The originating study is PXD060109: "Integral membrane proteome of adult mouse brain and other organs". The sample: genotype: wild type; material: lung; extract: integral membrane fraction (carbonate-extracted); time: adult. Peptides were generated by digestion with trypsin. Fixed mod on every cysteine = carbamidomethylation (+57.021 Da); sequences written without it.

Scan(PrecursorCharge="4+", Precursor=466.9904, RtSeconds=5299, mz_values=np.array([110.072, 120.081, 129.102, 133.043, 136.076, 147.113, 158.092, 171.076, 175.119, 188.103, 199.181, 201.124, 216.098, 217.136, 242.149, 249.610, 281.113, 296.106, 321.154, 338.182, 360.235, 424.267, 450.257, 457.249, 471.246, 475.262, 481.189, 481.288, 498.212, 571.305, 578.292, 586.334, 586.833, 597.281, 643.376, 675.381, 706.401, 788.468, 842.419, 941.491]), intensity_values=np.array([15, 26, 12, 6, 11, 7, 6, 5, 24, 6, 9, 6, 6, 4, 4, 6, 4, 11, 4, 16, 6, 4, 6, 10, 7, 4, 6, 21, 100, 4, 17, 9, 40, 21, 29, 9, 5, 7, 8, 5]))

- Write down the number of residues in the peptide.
  It contains 15 residues.

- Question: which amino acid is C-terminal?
  Residue: arginine (R).

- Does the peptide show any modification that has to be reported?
  Nope.

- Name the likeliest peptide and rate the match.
  1. NTFHKDVVVDLVCYR - near certain, 99%

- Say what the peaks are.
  {"immonium H": 110.072, "immonium F": 120.081, "immonium C(cam)": 133.043, "immonium Y": 136.076, "y1-NH3": 158.092, "y1": 175.119, "a2": 188.103, "b2": 216.098, "y3(2+)": 249.610, "y2-NH3": 321.154, "y2": 338.182, "b8(2+)": 471.246, "y3-NH3": 481.189, "y3": 498.212, "b10(2+)": 578.292, "y4": 597.281, "b7": 842.419, "b8": 941.491}

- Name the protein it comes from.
  2-oxoglutarate dehydrogenase complex component E1 (Ogdh, Q60597), residues 495 to 509.

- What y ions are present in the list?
  y1, y2, y3 and y4.